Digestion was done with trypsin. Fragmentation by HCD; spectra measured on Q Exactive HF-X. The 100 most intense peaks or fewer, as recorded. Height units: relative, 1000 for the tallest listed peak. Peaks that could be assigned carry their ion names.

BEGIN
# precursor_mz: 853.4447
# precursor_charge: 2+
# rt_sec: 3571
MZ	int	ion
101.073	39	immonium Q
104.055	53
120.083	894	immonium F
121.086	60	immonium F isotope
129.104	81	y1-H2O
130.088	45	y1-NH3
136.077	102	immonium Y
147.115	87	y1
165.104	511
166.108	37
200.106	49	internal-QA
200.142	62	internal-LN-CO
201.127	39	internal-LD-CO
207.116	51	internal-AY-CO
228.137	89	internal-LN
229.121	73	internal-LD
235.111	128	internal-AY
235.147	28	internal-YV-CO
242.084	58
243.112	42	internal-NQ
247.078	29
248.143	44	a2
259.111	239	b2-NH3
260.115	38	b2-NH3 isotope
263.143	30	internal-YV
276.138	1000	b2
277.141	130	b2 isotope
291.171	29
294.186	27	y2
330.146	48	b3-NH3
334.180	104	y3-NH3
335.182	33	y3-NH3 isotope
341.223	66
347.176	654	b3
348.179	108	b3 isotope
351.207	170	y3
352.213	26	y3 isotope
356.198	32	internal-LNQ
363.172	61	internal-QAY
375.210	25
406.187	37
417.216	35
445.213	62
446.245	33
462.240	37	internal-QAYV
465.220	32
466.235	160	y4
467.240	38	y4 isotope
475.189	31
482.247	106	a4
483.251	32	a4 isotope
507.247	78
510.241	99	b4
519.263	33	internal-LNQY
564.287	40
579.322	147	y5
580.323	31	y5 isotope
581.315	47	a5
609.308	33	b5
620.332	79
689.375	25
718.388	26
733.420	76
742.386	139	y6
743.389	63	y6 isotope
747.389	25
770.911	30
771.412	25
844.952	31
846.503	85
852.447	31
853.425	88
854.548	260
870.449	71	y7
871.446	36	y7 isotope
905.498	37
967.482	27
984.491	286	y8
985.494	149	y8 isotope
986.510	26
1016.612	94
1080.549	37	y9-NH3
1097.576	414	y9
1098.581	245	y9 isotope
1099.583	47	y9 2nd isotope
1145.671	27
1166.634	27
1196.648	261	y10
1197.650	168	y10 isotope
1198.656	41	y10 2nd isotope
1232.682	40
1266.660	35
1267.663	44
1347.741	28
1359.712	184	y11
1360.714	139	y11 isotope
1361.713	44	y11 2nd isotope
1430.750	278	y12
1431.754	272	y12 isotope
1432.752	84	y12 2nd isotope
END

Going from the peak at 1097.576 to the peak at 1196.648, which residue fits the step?
The step is 99.072; valine (V) has residue mass 99.068 and matches it.

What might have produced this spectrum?
FQAYVLNQYLDGFK [99%]

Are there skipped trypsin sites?
Missed cleavages: none.